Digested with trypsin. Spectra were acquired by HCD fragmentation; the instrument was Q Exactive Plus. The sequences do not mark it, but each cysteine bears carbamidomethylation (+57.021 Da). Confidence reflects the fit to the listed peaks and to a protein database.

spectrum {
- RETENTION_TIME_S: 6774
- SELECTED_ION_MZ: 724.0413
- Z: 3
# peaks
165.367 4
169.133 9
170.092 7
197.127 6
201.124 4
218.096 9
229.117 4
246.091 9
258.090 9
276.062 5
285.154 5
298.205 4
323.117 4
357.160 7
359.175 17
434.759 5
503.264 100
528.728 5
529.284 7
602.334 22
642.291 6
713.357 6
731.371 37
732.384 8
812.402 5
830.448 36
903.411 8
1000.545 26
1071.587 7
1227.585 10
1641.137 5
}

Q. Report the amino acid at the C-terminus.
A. Lysine, K.

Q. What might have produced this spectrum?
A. {"NMLGLVCDPVAGLVEVPCVK": "99%"}

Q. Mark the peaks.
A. 169.133 is internal PV-CO; 197.127 is internal PV; 201.124 is internal VE-CO; 218.096 is a2; 229.117 is internal VE; 246.091 is b2; 258.090 is internal PC; 357.160 is internal VPC; 359.175 is b3; 503.264 is y4; 529.284 is b5; 602.334 is y5; 713.357 is y6-H2O; 731.371 is y6; 830.448 is y7; 903.411 is b8; 1000.545 is y9; 1071.587 is y10; 1227.585 is b12

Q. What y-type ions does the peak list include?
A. y4, y5, y6, y7, y9 and y10.

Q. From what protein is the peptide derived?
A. Probable L-serine dehydratase, alpha chain (sdaAA, O34607, Bacillus subtilis), residues 202 to 221.